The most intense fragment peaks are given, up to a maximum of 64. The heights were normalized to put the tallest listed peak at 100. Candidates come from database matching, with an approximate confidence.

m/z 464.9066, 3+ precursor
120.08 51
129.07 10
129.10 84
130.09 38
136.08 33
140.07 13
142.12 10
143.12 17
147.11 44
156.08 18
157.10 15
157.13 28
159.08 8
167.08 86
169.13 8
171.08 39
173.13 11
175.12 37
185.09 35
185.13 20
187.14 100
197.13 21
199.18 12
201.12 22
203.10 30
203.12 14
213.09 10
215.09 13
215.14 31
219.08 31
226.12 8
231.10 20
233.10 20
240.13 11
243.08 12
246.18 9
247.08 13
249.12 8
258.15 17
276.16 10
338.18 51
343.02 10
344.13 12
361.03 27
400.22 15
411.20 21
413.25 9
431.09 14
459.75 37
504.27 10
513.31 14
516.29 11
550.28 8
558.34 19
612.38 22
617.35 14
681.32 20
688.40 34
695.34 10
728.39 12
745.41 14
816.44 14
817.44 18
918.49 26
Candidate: EMTLTEGNKLEK
Confidence: near certain, 99%
Mods: none; Error: +1.0 ppm; Intensity explained: 27%; Bonds covered: 6 of 11; Taxon: Mus musculus; Neutral mass: 1391.698 Da; Cleavage: one end was not made by the enzyme; Residues the ladder does not order: E1-T3, G7-L10
Peak annotations:
120.08 51 ?
129.07 10 ?
129.10 84 y1-H2O
130.09 38 y1-NH3
136.08 33 ?
140.07 13 ?
142.12 10 ?
143.12 17 ?
147.11 44 y1
156.08 18 ?
157.10 15 ?
157.13 28 ?
159.08 8 ?
167.08 86 ?
169.13 8 ?
171.08 39 ?
173.13 11 ?
175.12 37 ?
185.09 35 ?
185.13 20 ?
187.14 100 ?
197.13 21 ?
199.18 12 ?
201.12 22 ?
203.10 30 ?
203.12 14 ?
213.09 10 ?
215.09 13 ?
215.14 31 ?
219.08 31 ?
226.12 8 ?
231.10 20 ?
233.10 20 a2
240.13 11 ?
243.08 12 b2-H2O
246.18 9 ?
247.08 13 ?
249.12 8 ?
258.15 17 y2-H2O
276.16 10 y2
338.18 51 ?
343.02 10 ?
344.13 12 b3-H2O
361.03 27 ?
400.22 15 y7-H2O 2+
411.20 21 ?
413.25 9 internal GNKL
431.09 14 ?
459.75 37 y8 2+
504.27 10 ?
513.31 14 ?
516.29 11 y9 2+
550.28 8 b10-H2O 2+
558.34 19 ?
612.38 22 ?
617.35 14 ?
681.32 20 ?
688.40 34 y6
695.34 10 ?
728.39 12 ?
745.41 14 ?
816.44 14 ?
817.44 18 y7
918.49 26 y8

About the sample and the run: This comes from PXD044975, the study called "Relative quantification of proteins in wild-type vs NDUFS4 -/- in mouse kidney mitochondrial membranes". The sample was taken from Mus musculus. Kidney mitochondrial membranes (20 µg) digested with trypsin in 0.5% deoxycholate for 48 h; deoxycholate removed by ethyl acetate extraction; nano C18 reverse-phase LC, 84 min gradient; Q Exactive Plus, HCD top-10 DDA, label-free. Experimental condition: material: kidney mitochondrial membranes; genotype: wild type; health: healthy; time: age 4-5 weeks. The digestion used trypsin. Fragmentation | HCD.